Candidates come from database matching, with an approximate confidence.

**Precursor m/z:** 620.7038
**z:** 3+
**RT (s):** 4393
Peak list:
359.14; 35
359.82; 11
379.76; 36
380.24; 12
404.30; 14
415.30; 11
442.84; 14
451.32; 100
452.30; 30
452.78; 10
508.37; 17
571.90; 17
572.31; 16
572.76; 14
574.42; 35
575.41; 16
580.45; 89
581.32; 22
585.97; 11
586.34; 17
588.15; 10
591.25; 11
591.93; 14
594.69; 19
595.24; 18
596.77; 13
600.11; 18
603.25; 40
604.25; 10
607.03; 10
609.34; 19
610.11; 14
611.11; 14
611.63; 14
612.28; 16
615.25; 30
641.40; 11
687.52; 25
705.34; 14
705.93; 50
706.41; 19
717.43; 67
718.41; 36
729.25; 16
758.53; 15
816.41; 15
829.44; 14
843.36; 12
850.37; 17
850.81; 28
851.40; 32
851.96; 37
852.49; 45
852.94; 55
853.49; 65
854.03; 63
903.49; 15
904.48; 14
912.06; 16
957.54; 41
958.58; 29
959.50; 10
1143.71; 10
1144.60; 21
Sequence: (+304.21)-VAVIAAQWHEK(+304.21)
P(correct): 99%
Also possible: none
Modifications: a TMTpro tag on the N-terminus and a TMTpro tag on K11
Elemental formula: C74[13C]14H140N18[15N]4O21
Calculated mass: 1859.0914 Da
Intensity explained: 40%
Bonds covered: 9 of 10
Organism: Streptomyces formicae
Neutral mass: 1859.090 Da
Fragment matches: b5^2 = 379.76 | b1 = 404.30 | b6^2 = 415.30 | y1 = 451.32 | y1 13C = 452.30 | b8^2 = 572.31 | b3 = 574.42 | b3 13C = 575.41 | y2 = 580.45 | y2 13C = 581.32 | b4 = 687.52 | b10^2 = 705.34 | y3 = 717.43 | y3 13C = 718.41 | y10^2 = 729.25 | b5 = 758.53 | y4 = 903.49 | b7 = 957.54 | b7 13C = 958.58 | b8 = 1143.71

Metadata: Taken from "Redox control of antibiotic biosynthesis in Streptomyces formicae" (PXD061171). Sample from Streptomyces formicae. Recorded for this sample: material: whole-cell biomass; medium: SFM agar; time: 5 days growth. Protease: trypsin. Instrument used: Orbitrap Eclipse. Fragmentation used: CID. Fragment m/z values are accurate only to about 0.5.